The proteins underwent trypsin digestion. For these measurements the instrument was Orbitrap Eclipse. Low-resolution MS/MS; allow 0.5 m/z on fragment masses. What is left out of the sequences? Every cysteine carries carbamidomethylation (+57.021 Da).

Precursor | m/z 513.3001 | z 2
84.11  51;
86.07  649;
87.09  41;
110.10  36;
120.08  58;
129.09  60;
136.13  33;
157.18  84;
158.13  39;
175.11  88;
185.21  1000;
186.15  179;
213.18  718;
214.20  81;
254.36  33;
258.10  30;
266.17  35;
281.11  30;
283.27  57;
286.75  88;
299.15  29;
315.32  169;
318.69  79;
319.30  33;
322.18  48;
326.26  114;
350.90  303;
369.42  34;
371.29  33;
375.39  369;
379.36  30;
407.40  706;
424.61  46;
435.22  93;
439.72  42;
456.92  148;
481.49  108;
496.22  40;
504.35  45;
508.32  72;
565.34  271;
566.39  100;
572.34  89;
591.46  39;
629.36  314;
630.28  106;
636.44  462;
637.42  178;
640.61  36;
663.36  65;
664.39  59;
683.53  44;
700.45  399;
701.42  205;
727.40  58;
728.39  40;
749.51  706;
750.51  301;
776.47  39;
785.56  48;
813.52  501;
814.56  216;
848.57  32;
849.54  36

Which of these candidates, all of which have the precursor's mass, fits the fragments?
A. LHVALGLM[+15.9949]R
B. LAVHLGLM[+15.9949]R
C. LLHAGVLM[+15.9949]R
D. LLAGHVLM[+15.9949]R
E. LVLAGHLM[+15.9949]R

It is E, LVLAGHLM[+15.9949]R.

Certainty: high
Ion assignments: 175.11 = y1; 322.18 = y2; 435.22 = y3; 572.34 = y4; 286.75 = y4++; 629.36 = y5; 315.32 = y5++; 700.45 = y6; 350.90 = y6++; 813.52 = y7; 407.40 = y7++; 456.92 = y8++; 213.18 = b2; 326.26 = b3; 591.46 = b6; 157.18 = y1-H2O; 379.36 = b4-H2O; 185.21 = a2; 504.35 = prec-H2O++; 110.10 = immonium H; 630.28 = y5 13C; 701.42 = y6 13C; 814.56 = y7 13C